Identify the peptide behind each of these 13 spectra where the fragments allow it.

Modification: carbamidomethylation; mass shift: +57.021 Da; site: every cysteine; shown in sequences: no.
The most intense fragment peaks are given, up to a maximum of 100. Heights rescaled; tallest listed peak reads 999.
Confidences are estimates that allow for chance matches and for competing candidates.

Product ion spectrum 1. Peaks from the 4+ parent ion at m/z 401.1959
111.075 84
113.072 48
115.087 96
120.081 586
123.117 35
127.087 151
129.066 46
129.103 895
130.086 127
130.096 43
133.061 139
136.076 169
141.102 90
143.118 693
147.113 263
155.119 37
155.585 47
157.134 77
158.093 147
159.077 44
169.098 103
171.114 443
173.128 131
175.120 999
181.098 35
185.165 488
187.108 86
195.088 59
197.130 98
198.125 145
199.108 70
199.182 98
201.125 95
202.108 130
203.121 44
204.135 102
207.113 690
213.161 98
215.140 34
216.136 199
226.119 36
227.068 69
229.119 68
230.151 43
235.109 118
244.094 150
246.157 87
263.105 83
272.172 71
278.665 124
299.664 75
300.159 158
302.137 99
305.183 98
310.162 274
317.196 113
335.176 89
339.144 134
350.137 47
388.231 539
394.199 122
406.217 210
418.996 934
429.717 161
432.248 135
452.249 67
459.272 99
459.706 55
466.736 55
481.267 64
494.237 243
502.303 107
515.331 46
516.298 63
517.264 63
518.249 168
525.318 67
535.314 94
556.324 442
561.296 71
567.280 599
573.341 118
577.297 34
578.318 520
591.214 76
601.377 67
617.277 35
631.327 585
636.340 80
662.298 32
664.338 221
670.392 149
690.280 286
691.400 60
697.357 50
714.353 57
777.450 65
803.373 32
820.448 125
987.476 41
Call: HGSGIDVIDQPAAAAR, carrying an aluminium ion in place of three protons (+23.958 Da) at an undetermined site
Est. probability: 0.90
Fragment annotation:
mz,ion
175.12,y1
388.23,y4
556.32,y6
690.28,b7
158.09,y1-NH3
339.14,b4
278.67,y6++
317.20,y3
459.27,y5
246.16,y2
591.21,b6
195.09,b2
459.71,b9++
803.37,b8

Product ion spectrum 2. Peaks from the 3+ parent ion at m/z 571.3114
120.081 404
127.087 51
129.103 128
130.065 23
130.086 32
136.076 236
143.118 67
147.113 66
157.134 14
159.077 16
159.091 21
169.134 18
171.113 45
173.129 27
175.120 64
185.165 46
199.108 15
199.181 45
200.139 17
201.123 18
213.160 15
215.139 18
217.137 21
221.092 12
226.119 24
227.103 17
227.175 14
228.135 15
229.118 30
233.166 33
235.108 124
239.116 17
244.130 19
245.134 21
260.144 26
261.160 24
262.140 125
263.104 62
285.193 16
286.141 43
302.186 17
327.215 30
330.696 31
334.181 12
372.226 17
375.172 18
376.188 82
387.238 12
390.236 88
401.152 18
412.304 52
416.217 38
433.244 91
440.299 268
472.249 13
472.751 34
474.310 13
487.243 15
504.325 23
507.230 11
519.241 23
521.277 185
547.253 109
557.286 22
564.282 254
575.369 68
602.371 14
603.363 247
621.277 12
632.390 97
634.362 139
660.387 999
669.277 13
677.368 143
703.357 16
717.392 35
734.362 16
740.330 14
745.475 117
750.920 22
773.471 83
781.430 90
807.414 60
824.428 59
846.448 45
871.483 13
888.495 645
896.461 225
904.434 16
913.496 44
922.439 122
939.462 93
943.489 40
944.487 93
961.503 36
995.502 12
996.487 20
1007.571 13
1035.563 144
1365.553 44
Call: RVALYGIDFLMK[Carbamyl]DK
Est. probability: 0.90
Molecular formula: C78H126N20O21S
Explained intensity: 74%
Fragment annotation:
mz,ion
660.39,b6
888.50,b8
120.08,immonium F
440.30,b4
564.28,y4
603.36,b5
136.08,immonium Y
1035.56,b9
677.37,y5
129.10,y1-H2O
262.14,y2
235.11,internal DF-CO
922.44,y7-NH3
745.48,a7
547.25,y4-NH3
632.39,a6
939.46,y7
433.24,y3
773.47,b7
376.19,internal IDF
575.37,a5
143.12,internal VA-CO
147.11,y1
263.10,internal DF
807.41,y6-NH3
824.43,y6
412.30,a4
171.11,internal VA
286.14,internal GID
416.22,y3-NH3
717.39,b12-NH3++
233.17,internal FL-CO
130.09,y1-NH3
330.70,b6++
327.22,b3
229.12,internal ID
261.16,internal FL
245.13,internal LM
217.14,internal LM-CO
244.13,y2-H2O
201.12,internal ID-CO
302.19,b5++
1007.57,a9
387.24,b7++
221.09,internal YG
507.23,internal DFLM

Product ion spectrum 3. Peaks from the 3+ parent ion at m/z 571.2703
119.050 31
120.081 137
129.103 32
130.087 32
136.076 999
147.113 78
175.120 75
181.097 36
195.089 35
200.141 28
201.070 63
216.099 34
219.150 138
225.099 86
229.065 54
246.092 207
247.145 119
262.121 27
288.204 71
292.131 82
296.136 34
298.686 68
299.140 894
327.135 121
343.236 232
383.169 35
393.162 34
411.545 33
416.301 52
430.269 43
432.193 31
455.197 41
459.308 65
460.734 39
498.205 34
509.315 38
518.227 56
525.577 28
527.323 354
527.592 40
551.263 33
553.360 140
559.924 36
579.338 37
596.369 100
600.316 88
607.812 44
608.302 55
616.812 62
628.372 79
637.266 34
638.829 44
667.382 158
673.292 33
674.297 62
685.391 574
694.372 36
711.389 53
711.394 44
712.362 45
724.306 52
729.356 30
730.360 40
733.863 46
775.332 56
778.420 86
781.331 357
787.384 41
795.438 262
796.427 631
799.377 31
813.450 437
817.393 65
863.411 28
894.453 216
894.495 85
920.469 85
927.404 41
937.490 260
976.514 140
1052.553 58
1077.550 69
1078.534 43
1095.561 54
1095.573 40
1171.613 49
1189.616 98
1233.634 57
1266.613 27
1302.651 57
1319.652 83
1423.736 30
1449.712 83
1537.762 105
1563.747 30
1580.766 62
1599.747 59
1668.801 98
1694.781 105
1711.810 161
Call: MNFSHGTPEDHK[Carbamyl]LR
Est. probability: 0.90
Molecular formula: C72H110N24O23S
Explained intensity: 19%
Fragment annotation:
mz,ion
937.49,y7
246.09,b2
1711.81,parent
120.08,immonium F
596.37,y4
920.47,y7-NH3
1319.65,y11
175.12,y1
288.20,y2
1077.55,y9-H2O
298.69,y4++
459.31,y3
1580.77,y13
616.81,y10++
608.30,y10-NH3++
1095.56,y9
229.07,b2-NH3
711.39,y5
733.86,y12++
607.81,y10-H2O++
1078.53,y9-NH3
527.59,y13+++
460.73,y7-NH3++
579.34,y4-NH3
694.37,y5-NH3
393.16,b3
1563.75,y13-NH3

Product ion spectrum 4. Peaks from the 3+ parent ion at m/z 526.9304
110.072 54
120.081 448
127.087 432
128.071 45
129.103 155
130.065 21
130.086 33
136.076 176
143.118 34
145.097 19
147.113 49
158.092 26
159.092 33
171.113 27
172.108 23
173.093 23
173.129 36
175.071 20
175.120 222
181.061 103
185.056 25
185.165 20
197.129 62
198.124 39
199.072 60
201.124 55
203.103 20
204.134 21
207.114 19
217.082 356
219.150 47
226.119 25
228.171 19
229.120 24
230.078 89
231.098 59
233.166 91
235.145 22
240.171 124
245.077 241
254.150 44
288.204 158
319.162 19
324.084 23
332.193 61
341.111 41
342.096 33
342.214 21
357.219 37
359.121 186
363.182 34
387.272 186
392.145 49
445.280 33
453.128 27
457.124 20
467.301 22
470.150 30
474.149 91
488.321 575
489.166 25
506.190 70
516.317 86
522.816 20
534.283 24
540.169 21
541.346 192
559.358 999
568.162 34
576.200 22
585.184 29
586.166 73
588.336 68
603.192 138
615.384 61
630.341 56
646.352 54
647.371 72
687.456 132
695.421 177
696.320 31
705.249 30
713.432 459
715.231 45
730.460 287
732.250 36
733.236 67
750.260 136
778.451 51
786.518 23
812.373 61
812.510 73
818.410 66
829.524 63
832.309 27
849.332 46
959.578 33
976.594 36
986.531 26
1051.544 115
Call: DENDEFVK[Carbamyl]ATVIR
Est. probability: 0.90
Molecular formula: C67H107N19O25
Explained intensity: 61%
Fragment annotation:
mz,ion
559.36,y5
488.32,y4
713.43,y6-NH3
120.08,immonium F
217.08,a2
730.46,y6
245.08,b2
175.12,y1
541.35,y5-H2O
387.27,y3
359.12,b3
288.20,y2
603.19,b5
750.26,b6
474.15,b4
230.08,internal ND
586.17,b5-NH3
506.19,internal NDEF
733.24,b6-NH3
829.52,y7
201.12,internal TV
392.15,internal DEF
849.33,b7
341.11,b3-H2O
357.22,y6-NH3++
976.59,y8
173.13,internal TV-CO
732.25,b6-H2O
959.58,y8-NH3
342.10,b3-NH3
585.18,b5-H2O
832.31,b7-NH3
158.09,y1-NH3
173.09,internal AT
342.21,internal VK[Carbamyl]A
457.12,b4-NH3
145.10,internal AT-CO

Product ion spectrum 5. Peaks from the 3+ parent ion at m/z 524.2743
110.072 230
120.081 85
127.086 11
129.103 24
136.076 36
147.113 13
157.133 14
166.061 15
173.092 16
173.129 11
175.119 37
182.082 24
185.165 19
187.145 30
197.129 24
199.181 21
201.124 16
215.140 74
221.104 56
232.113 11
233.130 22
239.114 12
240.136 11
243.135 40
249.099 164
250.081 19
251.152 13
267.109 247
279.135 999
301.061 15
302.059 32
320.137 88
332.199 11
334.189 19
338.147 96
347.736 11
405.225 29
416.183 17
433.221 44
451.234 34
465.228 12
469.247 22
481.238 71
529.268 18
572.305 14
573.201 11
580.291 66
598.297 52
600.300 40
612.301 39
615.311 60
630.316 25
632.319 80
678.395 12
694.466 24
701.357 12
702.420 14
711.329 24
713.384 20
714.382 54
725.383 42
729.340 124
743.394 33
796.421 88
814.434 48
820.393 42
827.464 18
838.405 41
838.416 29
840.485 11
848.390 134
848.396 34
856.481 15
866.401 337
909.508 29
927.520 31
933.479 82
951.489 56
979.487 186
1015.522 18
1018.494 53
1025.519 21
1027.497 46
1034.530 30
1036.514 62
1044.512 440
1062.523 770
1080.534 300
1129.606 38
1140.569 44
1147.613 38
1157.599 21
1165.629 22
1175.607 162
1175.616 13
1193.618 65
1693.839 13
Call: EHALFMHLTLVPY
Est. probability: 0.99
Molecular formula: C75H111N17O18S
Explained intensity: 67%
Specificity: one end was not made by the enzyme
Fragment annotation:
mz,ion
279.14,y2
1062.52,b9-H2O
866.40,b7
1080.53,b9
267.11,b2
110.07,immonium H
979.49,b8
249.10,b2-H2O
1175.61,b10-H2O
848.39,b7-H2O
729.34,b6
338.15,b3
320.14,b3-H2O
120.08,immonium F
215.14,internal LT
481.24,b8-H2O++
580.29,b5-H2O
1193.62,b10
951.49,a8
598.30,b5
433.22,b4-H2O
838.41,a7
136.08,immonium Y
451.23,b4
187.15,internal LT-CO
711.33,b6-H2O
182.08,y1
197.13,internal VP
1165.63,a10
251.15,internal HL
239.11,a2
332.20,internal ALF

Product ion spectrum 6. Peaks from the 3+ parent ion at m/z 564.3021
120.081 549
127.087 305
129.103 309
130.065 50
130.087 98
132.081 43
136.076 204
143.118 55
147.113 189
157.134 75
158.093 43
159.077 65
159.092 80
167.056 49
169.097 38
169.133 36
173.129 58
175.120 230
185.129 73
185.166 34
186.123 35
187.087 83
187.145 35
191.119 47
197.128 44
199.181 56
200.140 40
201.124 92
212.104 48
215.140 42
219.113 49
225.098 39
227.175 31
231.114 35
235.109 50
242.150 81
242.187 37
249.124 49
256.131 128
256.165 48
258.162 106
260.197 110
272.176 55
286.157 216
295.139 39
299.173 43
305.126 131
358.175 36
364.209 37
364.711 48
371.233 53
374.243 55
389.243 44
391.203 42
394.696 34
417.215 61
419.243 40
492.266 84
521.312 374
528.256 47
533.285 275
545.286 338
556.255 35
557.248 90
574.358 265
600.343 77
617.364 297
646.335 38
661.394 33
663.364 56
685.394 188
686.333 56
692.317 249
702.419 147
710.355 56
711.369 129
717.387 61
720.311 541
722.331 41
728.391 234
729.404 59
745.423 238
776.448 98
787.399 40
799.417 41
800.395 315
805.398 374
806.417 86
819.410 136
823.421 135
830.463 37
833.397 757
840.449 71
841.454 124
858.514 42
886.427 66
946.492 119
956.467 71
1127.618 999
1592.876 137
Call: FASHGGYLLQGK[Carbamyl]ELK
Est. probability: 0.90
Molecular formula: C77H119N21O22
Explained intensity: 39%
Fragment annotation:
mz,ion
833.40,b8
120.08,immonium F
720.31,b7
805.40,a8
129.10,y1-H2O
617.36,y5
692.32,a7
745.42,y6
728.39,y6-NH3
136.08,immonium Y
147.11,y1
946.49,b9
260.20,y2
130.09,y1-NH3
557.25,b6
600.34,y5-NH3
371.23,y3-H2O
219.11,b2
191.12,a2
389.24,y3
299.17,internal LQG
858.51,y7
242.19,y2-H2O
364.21,y6-H2O++
358.18,internal GK[Carbamyl]E

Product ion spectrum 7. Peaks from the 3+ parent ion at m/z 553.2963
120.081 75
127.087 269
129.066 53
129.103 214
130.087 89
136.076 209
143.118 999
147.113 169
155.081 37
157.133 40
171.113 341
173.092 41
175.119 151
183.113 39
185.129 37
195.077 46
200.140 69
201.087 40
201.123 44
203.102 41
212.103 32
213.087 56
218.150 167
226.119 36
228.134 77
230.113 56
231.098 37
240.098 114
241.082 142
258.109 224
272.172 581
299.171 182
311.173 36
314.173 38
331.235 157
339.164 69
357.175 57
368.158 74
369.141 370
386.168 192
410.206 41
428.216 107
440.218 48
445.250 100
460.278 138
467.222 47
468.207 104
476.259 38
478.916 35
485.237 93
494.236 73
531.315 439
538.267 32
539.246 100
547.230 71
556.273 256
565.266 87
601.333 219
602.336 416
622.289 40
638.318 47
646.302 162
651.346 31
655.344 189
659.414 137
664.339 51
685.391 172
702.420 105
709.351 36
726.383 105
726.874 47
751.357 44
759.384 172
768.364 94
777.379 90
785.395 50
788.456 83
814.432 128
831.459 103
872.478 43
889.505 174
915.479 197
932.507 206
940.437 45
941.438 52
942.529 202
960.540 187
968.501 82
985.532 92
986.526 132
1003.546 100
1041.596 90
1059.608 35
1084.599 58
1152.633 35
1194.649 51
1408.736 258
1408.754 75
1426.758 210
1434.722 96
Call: AVQEQVATEK[Carbamyl]AELAK
Est. probability: 0.90
Molecular formula: C70H120N20O26
Explained intensity: 52%
Fragment annotation:
mz,ion
143.12,a2
531.32,y5
171.11,b2
556.27,b5
258.11,internal QE
129.10,y1-H2O
932.51,y8
915.48,y8-NH3
386.17,internal QEQ
655.34,b6
299.17,b3
685.39,y6-NH3
147.11,y1
218.15,y2
331.24,y3
460.28,y4
986.53,y9-NH3
814.43,y7-NH3
240.10,internal QE-H2O
428.22,b4
726.38,b7
702.42,y6
831.46,y7
539.25,b5-NH3
1003.55,y9
485.24,internal VQEQ
985.53,y9-H2O
130.09,y1-NH3
228.13,internal VQ
368.16,internal QEQ-H2O
200.14,y2-H2O
1084.60,y10-H2O
357.18,internal VQE
213.09,internal TE-H2O
230.11,internal QE-CO
638.32,b6-NH3
201.12,y2-NH3
173.09,internal AT
410.21,b4-H2O
203.10,internal TE-CO
157.13,internal LA-CO
201.09,internal AE
314.17,internal AEL
155.08,internal AT-H2O
185.13,internal LA
231.10,internal TE
709.35,b7-NH3
538.27,b5-H2O

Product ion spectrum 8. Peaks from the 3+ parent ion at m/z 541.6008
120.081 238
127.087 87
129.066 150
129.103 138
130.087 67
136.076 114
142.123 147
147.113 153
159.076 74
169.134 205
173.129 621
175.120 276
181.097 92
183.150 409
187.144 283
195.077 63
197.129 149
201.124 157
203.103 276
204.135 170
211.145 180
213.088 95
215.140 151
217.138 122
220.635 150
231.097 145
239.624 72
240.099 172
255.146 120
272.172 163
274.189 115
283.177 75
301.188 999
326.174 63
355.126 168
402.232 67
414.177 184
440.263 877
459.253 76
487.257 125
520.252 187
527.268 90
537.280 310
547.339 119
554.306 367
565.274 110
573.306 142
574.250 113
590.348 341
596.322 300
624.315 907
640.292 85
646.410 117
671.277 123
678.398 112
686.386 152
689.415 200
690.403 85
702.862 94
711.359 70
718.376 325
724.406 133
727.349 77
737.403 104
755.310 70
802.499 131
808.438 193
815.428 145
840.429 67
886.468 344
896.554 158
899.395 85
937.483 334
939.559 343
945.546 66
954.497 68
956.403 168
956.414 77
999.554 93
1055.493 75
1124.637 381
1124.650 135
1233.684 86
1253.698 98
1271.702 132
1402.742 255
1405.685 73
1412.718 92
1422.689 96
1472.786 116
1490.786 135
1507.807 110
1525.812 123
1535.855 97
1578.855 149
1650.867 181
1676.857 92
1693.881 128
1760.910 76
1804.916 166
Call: SLGQFNLDGINPAPR plus an aluminium ion in place of three protons (+23.958 Da), site not determined
Est. probability: 0.90
Fragment annotation:
mz,ion
440.26,y4
173.13,a2
554.31,y5
537.28,y5-NH3
175.12,y1
120.08,immonium F
956.40,b9
272.17,y2
201.12,b2
220.64,y4++
724.41,y7
255.15,y2-NH3
899.40,b8

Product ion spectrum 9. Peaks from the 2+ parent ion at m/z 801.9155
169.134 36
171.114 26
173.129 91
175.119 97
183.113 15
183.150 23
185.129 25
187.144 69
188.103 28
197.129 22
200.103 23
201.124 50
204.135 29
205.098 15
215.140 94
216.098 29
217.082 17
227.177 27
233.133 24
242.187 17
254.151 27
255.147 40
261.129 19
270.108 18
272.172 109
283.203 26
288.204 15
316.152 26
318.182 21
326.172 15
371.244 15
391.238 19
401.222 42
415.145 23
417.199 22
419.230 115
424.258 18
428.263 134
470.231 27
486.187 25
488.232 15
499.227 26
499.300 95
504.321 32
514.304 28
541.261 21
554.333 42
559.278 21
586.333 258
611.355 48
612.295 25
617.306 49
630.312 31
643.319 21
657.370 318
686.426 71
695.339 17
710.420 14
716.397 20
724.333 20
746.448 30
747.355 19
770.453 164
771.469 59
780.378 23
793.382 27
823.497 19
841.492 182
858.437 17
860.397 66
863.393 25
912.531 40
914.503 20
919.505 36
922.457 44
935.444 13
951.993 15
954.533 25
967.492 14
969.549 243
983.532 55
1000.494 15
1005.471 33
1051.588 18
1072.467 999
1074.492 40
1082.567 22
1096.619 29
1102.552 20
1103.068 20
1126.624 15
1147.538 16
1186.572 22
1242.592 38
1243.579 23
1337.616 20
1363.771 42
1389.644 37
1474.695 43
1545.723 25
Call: YMARYRFTLEPR
Est. probability: 0.15
Competing matches: [Carbamyl]-LPSEALTFTPRDGR (0.15)
More than one sequence is compatible with the scan.
Fragment annotation for the leading candidate:
mz,ion
272.17,y2
175.12,y1
401.22,y3
255.15,y2-NH3
514.30,y4

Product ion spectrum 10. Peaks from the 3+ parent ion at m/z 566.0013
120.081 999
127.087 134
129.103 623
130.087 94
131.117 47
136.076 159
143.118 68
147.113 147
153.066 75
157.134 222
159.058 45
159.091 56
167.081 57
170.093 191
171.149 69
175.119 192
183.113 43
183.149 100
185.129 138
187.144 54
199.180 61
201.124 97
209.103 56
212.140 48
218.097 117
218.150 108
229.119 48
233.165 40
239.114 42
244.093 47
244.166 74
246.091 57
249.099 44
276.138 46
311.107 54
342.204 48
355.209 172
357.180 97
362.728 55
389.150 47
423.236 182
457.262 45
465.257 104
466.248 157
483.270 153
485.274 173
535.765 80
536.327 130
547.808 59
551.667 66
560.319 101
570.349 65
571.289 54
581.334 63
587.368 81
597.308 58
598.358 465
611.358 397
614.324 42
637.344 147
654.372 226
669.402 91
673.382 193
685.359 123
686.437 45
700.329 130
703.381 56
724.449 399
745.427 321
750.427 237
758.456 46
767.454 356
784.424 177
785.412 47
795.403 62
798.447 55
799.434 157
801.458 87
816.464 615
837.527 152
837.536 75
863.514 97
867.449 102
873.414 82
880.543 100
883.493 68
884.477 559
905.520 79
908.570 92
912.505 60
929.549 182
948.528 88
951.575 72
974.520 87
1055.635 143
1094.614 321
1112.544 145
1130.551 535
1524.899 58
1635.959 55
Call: KQDIIFAILK[Carbamyl]QHAK
Est. probability: 0.90
Molecular formula: C78H130N22O20
Explained intensity: 43%
Fragment annotation:
mz,ion
120.08,immonium F
129.10,y1-H2O
816.46,b7
598.36,b5
767.45,y6
745.43,b6
750.43,y6-NH3
654.37,y5
929.55,b8
485.27,b4
355.21,y3
466.25,y4-NH3
799.43,b7-NH3
483.27,y4
637.34,y5-NH3
147.11,y1
218.15,y2
465.26,y4-H2O
880.54,y7
201.12,y2-NH3
863.51,y7-NH3
357.18,internal QDI
130.09,y1-NH3
951.58,y8
581.33,b5-NH3
798.45,b7-H2O
342.20,internal DII

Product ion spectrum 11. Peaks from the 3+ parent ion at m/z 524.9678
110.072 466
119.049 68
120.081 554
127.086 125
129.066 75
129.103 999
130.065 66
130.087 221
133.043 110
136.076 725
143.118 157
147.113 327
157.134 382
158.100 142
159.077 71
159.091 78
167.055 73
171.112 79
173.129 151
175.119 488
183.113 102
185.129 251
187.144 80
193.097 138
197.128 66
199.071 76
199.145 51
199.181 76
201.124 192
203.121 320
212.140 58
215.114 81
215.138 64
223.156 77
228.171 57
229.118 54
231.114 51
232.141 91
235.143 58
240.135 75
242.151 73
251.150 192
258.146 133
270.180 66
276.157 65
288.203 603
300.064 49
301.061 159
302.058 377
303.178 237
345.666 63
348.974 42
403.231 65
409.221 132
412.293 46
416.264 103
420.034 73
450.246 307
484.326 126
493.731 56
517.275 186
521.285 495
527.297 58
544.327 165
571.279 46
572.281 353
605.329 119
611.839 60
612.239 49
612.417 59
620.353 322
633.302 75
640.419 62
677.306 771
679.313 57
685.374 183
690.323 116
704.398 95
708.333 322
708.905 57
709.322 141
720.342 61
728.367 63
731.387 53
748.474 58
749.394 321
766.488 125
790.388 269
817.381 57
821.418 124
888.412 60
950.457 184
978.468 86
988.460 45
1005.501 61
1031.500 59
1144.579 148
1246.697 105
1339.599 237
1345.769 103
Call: LAVKLSK[Carbamyl]ICNDLR
Est. probability: 0.90
Molecular formula: C67H121N21O20S
Explained intensity: 22%
Fragment annotation:
mz,ion
677.31,y5
288.20,y2
175.12,y1
157.13,a2
790.39,y6
185.13,b2
517.28,y4
1144.58,y9-NH3
766.49,b7-NH3
133.04,immonium C(cam)
403.23,y3
1031.50,y8-NH3
612.42,b6
412.29,b4

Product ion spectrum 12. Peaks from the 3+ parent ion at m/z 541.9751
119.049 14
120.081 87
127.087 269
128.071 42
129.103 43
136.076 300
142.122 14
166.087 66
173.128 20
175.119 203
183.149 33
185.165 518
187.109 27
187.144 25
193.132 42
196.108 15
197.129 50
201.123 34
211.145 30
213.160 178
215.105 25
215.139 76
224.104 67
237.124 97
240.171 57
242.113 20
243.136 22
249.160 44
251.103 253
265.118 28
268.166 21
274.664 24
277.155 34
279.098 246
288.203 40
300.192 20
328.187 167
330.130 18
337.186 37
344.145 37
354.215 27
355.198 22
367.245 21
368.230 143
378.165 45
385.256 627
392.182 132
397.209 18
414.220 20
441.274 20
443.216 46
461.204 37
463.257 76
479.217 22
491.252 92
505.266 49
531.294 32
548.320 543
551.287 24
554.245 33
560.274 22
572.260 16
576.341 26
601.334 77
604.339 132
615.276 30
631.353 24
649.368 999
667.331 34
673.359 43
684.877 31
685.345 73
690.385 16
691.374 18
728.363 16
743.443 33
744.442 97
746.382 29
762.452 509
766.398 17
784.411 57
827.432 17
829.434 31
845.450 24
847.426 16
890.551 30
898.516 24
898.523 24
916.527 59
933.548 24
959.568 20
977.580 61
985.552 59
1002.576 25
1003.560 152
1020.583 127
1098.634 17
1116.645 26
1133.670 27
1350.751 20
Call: LVDYLSK[Carbamyl]LTYPIR
Est. probability: 0.90
Molecular formula: C76H122N18O21
Explained intensity: 78%
Fragment annotation:
mz,ion
649.37,y5
385.26,y3
548.32,y4
185.17,a2
762.45,y6
136.08,immonium Y
251.10,internal DY-CO
279.10,internal DY
175.12,y1
213.16,b2
328.19,b3
1003.56,y8-NH3
368.23,y3-NH3
392.18,internal DYL
604.34,b5
1020.58,y8
237.12,internal TY-CO
744.44,y6-H2O
491.25,b4
463.26,a4
215.14,internal LT
916.53,y7-NH3
197.13,internal LT-H2O
378.17,internal VDY
249.16,internal YL-CO
673.36,b6-H2O
193.13,y3++
288.20,y2
277.16,internal YL
201.12,internal LS
183.15,internal PI-CO
531.29,y4-NH3
211.15,internal PI
265.12,internal TY
187.11,internal VD-CO
1133.67,y9
576.34,a5
1116.65,y9-NH3
187.14,internal LT-CO
1002.58,y8-H2O
215.11,internal VD
845.45,b7-NH3
933.55,y7
631.35,y5-H2O
274.66,y4++
479.22,internal DYLS
367.25,y3-H2O
173.13,internal LS-CO
300.19,a3
691.37,b6

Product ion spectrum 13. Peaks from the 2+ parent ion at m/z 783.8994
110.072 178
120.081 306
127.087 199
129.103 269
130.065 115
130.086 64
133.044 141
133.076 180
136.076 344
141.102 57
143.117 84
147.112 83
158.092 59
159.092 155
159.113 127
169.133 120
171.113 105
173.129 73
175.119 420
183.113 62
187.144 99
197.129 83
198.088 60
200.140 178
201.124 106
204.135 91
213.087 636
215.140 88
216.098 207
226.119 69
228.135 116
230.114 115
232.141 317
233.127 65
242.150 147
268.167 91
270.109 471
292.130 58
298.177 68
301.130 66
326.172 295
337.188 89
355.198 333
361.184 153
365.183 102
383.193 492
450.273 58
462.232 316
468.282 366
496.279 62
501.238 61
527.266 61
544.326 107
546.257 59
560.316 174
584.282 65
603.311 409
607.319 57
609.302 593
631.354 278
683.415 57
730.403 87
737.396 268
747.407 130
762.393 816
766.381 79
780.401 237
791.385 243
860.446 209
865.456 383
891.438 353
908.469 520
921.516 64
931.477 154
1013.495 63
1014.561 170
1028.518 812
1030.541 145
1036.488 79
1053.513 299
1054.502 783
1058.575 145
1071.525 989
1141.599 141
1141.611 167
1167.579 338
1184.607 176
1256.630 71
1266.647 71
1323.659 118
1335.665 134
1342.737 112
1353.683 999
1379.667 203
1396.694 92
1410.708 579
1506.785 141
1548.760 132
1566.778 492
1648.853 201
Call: LGPDIYQK[Carbamyl]FTEGR
Est. probability: 0.90
Molecular formula: C70H107N19O22
Explained intensity: 46%
Fragment annotation:
mz,ion
1071.53,y8
762.39,y6-H2O
1054.50,y8-NH3
609.30,y5
908.47,y7
383.19,b4
270.11,internal GPD
175.12,y1
468.28,a5
891.44,y7-NH3
136.08,immonium Y
1167.58,y9-NH3
355.20,a4
232.14,y2
462.23,y4
120.08,immonium F
1053.51,y8-H2O
326.17,internal PDI
780.40,y6
1379.67,y11-NH3
1184.61,y9
361.18,y3
1335.67,b11
171.11,b2
365.18,b4-H2O
1396.69,y11
268.17,b3
143.12,a2
496.28,b5
527.27,y8-H2O++
158.09,y1-NH3

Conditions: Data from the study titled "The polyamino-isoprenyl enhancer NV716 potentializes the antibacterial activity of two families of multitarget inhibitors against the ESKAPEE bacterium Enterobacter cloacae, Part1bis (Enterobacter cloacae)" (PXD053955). The sample analysed here came from Enterobacter cloacae. The peptides come from proteins digested with trypsin. Acquired on Q Exactive Plus. Processing: isotope clusters collapsed and converted to charge 1; other peaks left as measured.